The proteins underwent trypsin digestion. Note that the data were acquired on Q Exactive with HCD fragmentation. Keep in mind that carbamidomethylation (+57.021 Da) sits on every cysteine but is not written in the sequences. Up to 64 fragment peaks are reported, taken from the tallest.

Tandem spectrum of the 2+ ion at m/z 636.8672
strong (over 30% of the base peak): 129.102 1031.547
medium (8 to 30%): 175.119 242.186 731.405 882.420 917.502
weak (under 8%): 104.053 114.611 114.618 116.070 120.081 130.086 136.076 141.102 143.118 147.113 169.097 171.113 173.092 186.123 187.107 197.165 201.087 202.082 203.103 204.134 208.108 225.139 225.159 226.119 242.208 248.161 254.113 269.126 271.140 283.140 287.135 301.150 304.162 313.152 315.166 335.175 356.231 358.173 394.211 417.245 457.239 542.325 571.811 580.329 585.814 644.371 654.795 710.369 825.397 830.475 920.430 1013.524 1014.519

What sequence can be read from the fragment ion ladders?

Precursor m/z 636.8672, charge 2+, neutral mass 1271.720 Da.

y series, read from the C-terminus, starting from water plus a proton (19.018):
y1 175.119: +156.101 = R
y2 304.162: +129.043 = E
y3 417.245: +113.083 = L/I
y5 644.371: +227.126 = a gap that could be A + R, or L/I + N, or Q + V
y6 731.405: +87.034 = S
y7 830.475: +99.070 = V
y8 917.502: +87.027 = S
y9 1031.547: +114.045 = N
Remaining mass between the last y ion and MH+: 241.18 = a gap that could be K + L/I

b fragments, read from the N-terminus, starting with one proton (1.007):
b2 242.186: +241.179 = a gap that could be K + L/I
b3 356.231: +114.045 = N
b? 542.325: +186.094 = a gap that could be W, or S + V

What the steps support is [gap 241.179]NSVS[gap 227.126]LER; they leave the rest open. L stands for leucine or isoleucine, which have the same mass.

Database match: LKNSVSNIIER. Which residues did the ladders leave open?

241.179 = LK (calculated 241.179)
227.126 = NI (calculated 227.127)
Whole peptide: calculated 1271.720 Da, measured 1271.720.

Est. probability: 99%
Assignments: 1031.547 [y9], 731.405 [y6], 917.502 [y8], 175.119 [y1], 242.186 [b2], 580.329 [y10^2], 830.475 [y7], 356.231 [b3], 571.811 [y10-17^2], 225.159 [b2-17], 202.082 [NS internal], 1014.519 [y9-17], 304.162 [y2], 417.245 [y3], 644.371 [y5], 1013.524 [y9-18], 301.150 [NSV internal], 187.107 [SV internal], 542.325 [b5], 169.097 [SV-18 internal], 283.140 [NSV-18 internal], 315.166 [SNI internal], 287.135 [y2-17]